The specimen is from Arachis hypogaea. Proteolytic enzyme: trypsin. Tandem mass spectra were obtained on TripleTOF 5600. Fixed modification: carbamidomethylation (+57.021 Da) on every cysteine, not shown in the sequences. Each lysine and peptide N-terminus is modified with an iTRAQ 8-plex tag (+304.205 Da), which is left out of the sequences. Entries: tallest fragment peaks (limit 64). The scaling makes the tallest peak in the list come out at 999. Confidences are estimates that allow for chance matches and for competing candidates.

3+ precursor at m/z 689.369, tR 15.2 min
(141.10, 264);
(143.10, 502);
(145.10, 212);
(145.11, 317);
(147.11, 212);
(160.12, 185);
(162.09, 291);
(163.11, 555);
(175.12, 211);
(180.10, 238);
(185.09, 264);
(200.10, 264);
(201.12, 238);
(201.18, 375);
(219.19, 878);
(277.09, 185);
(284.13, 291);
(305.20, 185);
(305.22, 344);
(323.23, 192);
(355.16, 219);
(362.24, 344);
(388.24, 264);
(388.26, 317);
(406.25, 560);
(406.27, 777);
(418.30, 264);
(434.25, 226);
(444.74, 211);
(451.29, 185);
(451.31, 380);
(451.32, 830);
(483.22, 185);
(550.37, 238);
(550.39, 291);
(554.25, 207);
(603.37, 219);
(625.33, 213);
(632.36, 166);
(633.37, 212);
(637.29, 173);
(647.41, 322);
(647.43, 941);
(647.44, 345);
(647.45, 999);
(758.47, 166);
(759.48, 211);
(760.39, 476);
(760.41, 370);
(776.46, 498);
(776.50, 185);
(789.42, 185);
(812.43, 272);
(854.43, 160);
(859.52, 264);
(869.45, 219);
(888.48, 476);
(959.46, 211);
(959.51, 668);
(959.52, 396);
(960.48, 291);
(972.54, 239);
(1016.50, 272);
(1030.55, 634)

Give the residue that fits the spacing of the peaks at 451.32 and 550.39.
Gap: 99.07 | Match: valine (V) | Residue mass: 99.07

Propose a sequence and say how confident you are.
1. TPEGAQAALM(+15.99)EPVK, probability 99%

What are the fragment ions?
451.32 → y(1)
550.39 → y(2)
647.44 → y(3)
632.36 → b(3)
760.41 → b(5)
888.48 → b(6)
959.51 → b(7)
1030.55 → b(8)
758.47 → y(4)-18
859.52 → y(5)-64